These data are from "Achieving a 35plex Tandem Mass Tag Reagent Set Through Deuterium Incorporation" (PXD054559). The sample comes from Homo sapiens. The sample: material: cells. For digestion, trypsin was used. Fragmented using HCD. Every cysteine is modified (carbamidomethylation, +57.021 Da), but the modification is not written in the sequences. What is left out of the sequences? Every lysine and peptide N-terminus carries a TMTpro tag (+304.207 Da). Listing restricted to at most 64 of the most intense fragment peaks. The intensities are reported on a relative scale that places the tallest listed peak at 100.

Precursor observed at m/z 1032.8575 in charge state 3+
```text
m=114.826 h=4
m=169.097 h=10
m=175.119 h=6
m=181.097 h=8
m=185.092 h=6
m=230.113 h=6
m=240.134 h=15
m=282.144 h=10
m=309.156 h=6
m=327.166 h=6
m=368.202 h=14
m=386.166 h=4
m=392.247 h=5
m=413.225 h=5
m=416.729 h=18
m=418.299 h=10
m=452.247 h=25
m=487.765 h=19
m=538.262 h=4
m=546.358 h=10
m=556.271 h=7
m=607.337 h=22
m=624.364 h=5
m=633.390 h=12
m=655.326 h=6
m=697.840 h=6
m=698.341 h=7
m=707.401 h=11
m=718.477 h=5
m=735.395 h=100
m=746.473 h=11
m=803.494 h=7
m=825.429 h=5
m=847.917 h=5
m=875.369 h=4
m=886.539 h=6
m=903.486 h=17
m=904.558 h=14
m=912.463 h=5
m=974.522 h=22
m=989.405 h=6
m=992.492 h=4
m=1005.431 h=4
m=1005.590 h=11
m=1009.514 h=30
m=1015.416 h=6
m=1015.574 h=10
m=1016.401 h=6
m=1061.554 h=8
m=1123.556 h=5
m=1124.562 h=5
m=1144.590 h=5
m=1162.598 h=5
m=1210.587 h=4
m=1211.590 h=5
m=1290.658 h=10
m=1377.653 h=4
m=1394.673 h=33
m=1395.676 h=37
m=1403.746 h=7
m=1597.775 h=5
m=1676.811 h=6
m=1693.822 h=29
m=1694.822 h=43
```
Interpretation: SSQQPAASTQLPTTPSSNPSGLNQHTR
How sure: 99%
Modified residues: only the fixed ones; Monoisotopic mass: 3095.5557 Da; Error: -1.6 ppm; Precursor neutral mass: 3095.551 Da; Residues the ladder does not order: S2-Q3, P5-A6, P12-T14, P15-S16, G21-L22, N23-Q24, H25-T26
Annotation: 735.40 -> b4 | 1694.82 -> y16 13C | 1395.68 -> y13 13C | 1394.67 -> y13 | 1009.51 -> y9 | 1693.82 -> y16 | 607.34 -> b3 | 974.52 -> b7 | 903.49 -> b6 | 240.13 -> internal-PAA | 707.40 -> a4 | 1290.66 -> b10 | 169.10 -> internal-PA | 1061.55 -> b8 | 698.34 -> y13^2 13C | 556.27 -> internal-PAASTQ | 1403.75 -> b11 | 1676.81 -> y16-NH3 | 697.84 -> y13^2 | 327.17 -> internal-PAAS | 230.11 -> internal-TQ | 175.12 -> y1 | 655.33 -> y5 | 185.09 -> internal-PS | 392.25 -> b1 | 825.43 -> y7 | 413.23 -> y3 | 1162.60 -> b9 | 1144.59 -> b9-H2O | 1211.59 -> y11 13C | 912.46 -> y8 | 1124.56 -> y10 13C | 1123.56 -> y10 | 1210.59 -> y11 | 1377.65 -> y13-NH3 | 386.17 -> internal-PSSN | 992.49 -> y9-NH3